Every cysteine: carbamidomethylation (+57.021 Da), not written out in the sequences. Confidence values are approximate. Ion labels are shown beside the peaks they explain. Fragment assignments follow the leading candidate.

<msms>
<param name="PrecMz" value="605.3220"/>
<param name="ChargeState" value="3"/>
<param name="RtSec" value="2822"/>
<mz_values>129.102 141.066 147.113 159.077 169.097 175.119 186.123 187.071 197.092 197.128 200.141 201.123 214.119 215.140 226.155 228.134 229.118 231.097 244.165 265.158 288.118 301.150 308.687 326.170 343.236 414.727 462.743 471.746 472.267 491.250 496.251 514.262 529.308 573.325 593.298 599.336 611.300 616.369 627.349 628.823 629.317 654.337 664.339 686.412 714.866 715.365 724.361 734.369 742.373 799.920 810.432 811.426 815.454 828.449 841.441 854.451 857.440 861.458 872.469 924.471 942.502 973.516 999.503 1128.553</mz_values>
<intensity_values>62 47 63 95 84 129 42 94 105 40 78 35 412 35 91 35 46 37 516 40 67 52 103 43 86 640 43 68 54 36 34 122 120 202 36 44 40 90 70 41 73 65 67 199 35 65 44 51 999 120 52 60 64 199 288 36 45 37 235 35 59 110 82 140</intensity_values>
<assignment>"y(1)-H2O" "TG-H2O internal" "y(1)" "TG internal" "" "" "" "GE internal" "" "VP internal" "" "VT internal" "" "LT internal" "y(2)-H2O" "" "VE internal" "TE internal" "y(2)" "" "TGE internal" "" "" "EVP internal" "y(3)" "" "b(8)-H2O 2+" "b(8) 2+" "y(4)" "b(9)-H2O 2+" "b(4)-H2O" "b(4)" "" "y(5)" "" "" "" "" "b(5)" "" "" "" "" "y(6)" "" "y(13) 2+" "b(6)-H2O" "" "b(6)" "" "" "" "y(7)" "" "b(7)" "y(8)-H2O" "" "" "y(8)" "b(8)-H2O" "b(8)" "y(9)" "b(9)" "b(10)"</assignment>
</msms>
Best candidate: ERVELDVTGELTEVPK (high, 99%)
Mods: none
Explained intensity: 60%
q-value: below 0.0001
From protein: Aminopeptidase N (FRAAL1858, Q0RPM3)
Location: 503-518
Taxon: Frankia alni
Order taken from the database: E1-V3

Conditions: Material from Frankia alni ACN14a was analysed. The sample: strain: ACN14a. Enzyme: trypsin. The mass spectrometer was Q Exactive.